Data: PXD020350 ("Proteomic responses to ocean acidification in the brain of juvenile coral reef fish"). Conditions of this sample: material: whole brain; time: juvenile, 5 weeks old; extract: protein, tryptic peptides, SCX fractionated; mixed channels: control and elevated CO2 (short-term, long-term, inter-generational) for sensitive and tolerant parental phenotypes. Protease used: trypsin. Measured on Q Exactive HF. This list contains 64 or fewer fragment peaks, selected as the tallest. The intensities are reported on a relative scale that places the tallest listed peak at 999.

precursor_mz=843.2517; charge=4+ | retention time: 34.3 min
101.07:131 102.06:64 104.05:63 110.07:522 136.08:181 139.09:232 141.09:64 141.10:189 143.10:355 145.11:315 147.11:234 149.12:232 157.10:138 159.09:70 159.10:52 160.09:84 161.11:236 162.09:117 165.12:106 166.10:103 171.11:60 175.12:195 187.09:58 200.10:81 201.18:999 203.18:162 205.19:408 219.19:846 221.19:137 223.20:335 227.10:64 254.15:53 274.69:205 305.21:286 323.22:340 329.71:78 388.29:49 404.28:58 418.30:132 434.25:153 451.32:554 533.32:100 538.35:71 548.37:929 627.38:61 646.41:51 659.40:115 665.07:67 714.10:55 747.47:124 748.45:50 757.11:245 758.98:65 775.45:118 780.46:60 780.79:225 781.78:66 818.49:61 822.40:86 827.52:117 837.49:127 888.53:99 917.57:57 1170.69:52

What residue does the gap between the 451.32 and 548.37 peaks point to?
The gap comes to 97.05. The residue that fits is proline (P), residue mass 97.05.

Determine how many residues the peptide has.
Residues: 22.

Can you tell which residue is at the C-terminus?
K = lysine.

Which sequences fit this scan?
(itraq8)-EVIELPVK(itraq8)HPELFEALGIAQPK(itraq8)
Probability correct: 99%

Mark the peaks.
451.32: y1 +K(itraq8), 548.37: y2 +P, 274.69: y2++, 747.47: y4 +AQ, 917.57: y6 +GI, 434.25: b1 +(itraq8)-E, 533.32: b2 +V, 646.41: b3 +I, 775.45: b4 +E, 888.53: b5 +L, 758.98: b8++ +PVK(itraq8), 827.52: b9++ +H, 627.38: b11+++ +PE, 665.07: b12+++ +L, 714.10: b13+++ +F, 757.11: b14+++ +E, 1170.69: b15++ +A, 780.79: b15+++, 818.49: b16+++ +L, 837.49: b17+++ +G, 659.40: y3-NH3, 101.07: imm(Q), 102.06: imm(E), 110.07: imm(H), 305.21: cleaved tag

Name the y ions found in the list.
y1, y2, y4 and y6.